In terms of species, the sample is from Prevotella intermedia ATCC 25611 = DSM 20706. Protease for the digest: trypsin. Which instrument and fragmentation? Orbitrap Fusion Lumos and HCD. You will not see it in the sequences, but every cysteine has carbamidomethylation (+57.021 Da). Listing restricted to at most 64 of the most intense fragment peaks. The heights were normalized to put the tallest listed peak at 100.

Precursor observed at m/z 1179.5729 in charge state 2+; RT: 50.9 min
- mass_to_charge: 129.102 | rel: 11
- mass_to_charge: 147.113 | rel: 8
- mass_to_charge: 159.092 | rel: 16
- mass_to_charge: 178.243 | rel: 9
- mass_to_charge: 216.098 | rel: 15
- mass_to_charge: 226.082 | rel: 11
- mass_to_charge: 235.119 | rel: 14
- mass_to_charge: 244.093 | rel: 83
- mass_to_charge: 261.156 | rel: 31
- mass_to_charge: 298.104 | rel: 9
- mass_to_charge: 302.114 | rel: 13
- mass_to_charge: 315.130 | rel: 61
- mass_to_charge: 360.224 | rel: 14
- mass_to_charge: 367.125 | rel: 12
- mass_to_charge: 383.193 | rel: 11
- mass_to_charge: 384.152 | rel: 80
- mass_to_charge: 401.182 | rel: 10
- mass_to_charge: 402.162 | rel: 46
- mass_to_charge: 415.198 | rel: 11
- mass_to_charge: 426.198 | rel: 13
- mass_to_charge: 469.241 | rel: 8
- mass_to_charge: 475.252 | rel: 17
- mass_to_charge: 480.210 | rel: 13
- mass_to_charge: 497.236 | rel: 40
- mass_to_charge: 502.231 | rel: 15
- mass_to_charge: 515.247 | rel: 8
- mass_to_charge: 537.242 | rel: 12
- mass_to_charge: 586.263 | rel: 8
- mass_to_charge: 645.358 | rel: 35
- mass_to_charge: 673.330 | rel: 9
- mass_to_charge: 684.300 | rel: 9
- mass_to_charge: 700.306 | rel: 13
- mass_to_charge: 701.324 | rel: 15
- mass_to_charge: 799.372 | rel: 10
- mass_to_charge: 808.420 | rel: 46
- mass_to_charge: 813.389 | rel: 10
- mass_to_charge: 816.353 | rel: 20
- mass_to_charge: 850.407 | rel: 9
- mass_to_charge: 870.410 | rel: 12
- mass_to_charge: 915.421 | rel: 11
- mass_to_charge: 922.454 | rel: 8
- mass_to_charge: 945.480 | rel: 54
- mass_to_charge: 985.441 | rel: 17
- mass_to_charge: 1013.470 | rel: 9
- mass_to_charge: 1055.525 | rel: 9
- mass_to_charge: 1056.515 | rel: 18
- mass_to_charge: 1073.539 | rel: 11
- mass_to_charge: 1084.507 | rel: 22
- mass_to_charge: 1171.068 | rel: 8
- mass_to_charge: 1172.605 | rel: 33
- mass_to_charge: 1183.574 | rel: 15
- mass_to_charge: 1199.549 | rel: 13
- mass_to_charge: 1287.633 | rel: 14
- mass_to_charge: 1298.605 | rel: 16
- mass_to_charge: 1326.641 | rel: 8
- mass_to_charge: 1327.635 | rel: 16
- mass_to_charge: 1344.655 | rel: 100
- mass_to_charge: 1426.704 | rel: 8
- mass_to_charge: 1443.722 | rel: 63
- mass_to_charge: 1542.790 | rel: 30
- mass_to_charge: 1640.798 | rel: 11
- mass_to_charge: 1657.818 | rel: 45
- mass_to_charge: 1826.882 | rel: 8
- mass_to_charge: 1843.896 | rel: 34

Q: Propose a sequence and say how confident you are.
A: NEASLWDVVGDVQHYGLDVNK, 99%

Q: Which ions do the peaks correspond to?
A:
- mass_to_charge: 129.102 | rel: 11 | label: y1-H2O
- mass_to_charge: 147.113 | rel: 8 | label: y1
- mass_to_charge: 159.092 | rel: 16 | label: immonium W
- mass_to_charge: 178.243 | rel: 9 | label: ?
- mass_to_charge: 216.098 | rel: 15 | label: a2
- mass_to_charge: 226.082 | rel: 11 | label: b2-H2O
- mass_to_charge: 235.119 | rel: 14 | label: ?
- mass_to_charge: 244.093 | rel: 83 | label: b2
- mass_to_charge: 261.156 | rel: 31 | label: y2
- mass_to_charge: 298.104 | rel: 9 | label: b3-NH3
- mass_to_charge: 302.114 | rel: 13 | label: internal WD
- mass_to_charge: 315.130 | rel: 61 | label: b3
- mass_to_charge: 360.224 | rel: 14 | label: y3
- mass_to_charge: 367.125 | rel: 12 | label: ?
- mass_to_charge: 383.193 | rel: 11 | label: ?
- mass_to_charge: 384.152 | rel: 80 | label: b4-H2O
- mass_to_charge: 401.182 | rel: 10 | label: internal WDV
- mass_to_charge: 402.162 | rel: 46 | label: b4
- mass_to_charge: 415.198 | rel: 11 | label: internal LWD
- mass_to_charge: 426.198 | rel: 13 | label: ?
- mass_to_charge: 469.241 | rel: 8 | label: ?
- mass_to_charge: 475.252 | rel: 17 | label: y4
- mass_to_charge: 480.210 | rel: 13 | label: ?
- mass_to_charge: 497.236 | rel: 40 | label: b5-H2O
- mass_to_charge: 502.231 | rel: 15 | label: internal SLWD
- mass_to_charge: 515.247 | rel: 8 | label: b5
- mass_to_charge: 537.242 | rel: 12 | label: ?
- mass_to_charge: 586.263 | rel: 8 | label: ?
- mass_to_charge: 645.358 | rel: 35 | label: y6
- mass_to_charge: 673.330 | rel: 9 | label: a6
- mass_to_charge: 684.300 | rel: 9 | label: b6-NH3
- mass_to_charge: 700.306 | rel: 13 | label: ?
- mass_to_charge: 701.324 | rel: 15 | label: b6
- mass_to_charge: 799.372 | rel: 10 | label: ?
- mass_to_charge: 808.420 | rel: 46 | label: y7
- mass_to_charge: 813.389 | rel: 10 | label: ?
- mass_to_charge: 816.353 | rel: 20 | label: b7
- mass_to_charge: 850.407 | rel: 9 | label: ?
- mass_to_charge: 870.410 | rel: 12 | label: ?
- mass_to_charge: 915.421 | rel: 11 | label: b8
- mass_to_charge: 922.454 | rel: 8 | label: y16(2+)
- mass_to_charge: 945.480 | rel: 54 | label: y8
- mass_to_charge: 985.441 | rel: 17 | label: ?
- mass_to_charge: 1013.470 | rel: 9 | label: ?
- mass_to_charge: 1055.525 | rel: 9 | label: y9-H2O
- mass_to_charge: 1056.515 | rel: 18 | label: y9-NH3
- mass_to_charge: 1073.539 | rel: 11 | label: y9
- mass_to_charge: 1084.507 | rel: 22 | label: ?
- mass_to_charge: 1171.068 | rel: 8 | label: precursor-NH3(2+)
- mass_to_charge: 1172.605 | rel: 33 | label: y10
- mass_to_charge: 1183.574 | rel: 15 | label: ?
- mass_to_charge: 1199.549 | rel: 13 | label: ?
- mass_to_charge: 1287.633 | rel: 14 | label: y11
- mass_to_charge: 1298.605 | rel: 16 | label: ?
- mass_to_charge: 1326.641 | rel: 8 | label: y12-H2O
- mass_to_charge: 1327.635 | rel: 16 | label: y12-NH3
- mass_to_charge: 1344.655 | rel: 100 | label: y12
- mass_to_charge: 1426.704 | rel: 8 | label: y13-NH3
- mass_to_charge: 1443.722 | rel: 63 | label: y13
- mass_to_charge: 1542.790 | rel: 30 | label: y14
- mass_to_charge: 1640.798 | rel: 11 | label: y15-NH3
- mass_to_charge: 1657.818 | rel: 45 | label: y15
- mass_to_charge: 1826.882 | rel: 8 | label: y16-NH3
- mass_to_charge: 1843.896 | rel: 34 | label: y16

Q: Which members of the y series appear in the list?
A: y1, y2, y3, y4, y6, y7, y8, y9, y10, y11, y12, y13, y14, y15 and y16.

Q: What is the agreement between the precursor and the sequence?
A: With a calculated m/z of 1179.5717, the error comes to +1.0 ppm.